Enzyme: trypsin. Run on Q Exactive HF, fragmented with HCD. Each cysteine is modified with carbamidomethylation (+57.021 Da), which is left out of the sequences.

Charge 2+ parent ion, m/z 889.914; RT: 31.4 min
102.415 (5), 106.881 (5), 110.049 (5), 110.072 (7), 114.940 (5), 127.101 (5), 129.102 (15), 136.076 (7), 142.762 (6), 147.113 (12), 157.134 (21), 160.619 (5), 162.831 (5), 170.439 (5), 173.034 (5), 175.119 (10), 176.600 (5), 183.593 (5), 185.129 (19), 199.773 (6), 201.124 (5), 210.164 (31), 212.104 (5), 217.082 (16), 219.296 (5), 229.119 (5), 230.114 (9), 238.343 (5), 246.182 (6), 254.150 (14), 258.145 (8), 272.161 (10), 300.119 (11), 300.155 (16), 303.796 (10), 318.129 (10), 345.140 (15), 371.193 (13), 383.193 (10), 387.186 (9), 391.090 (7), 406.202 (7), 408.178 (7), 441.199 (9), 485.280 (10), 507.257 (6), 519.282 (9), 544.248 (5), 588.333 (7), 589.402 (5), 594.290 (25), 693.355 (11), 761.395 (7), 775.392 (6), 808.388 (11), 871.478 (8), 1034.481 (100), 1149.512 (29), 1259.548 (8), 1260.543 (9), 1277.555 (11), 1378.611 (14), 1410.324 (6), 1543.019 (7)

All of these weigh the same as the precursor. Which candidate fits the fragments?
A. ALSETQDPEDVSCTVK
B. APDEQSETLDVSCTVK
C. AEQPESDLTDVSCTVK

Answer: A

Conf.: 0.99
Ions assigned: 147.113 y1 | 246.182 y2 | 507.257 y4 | 594.290 y5 | 693.355 y6 | 808.388 y7 | 1034.481 y9 | 1149.512 y10 | 1277.555 y11 | 1378.611 y12 | 185.129 b2 | 272.161 b3 | 129.102 y1-H2O | 1259.548 y11-H2O | 1260.543 y11-NH3 | 254.150 b3-H2O | 383.193 b4-H2O | 157.134 a2 | 201.124 internal LS | 212.104 internal TQ-H2O | 217.082 internal SE | 230.114 internal TQ | 300.119 internal SET-H2O | 318.129 internal SET | 345.140 internal TQD | 441.199 internal PEDV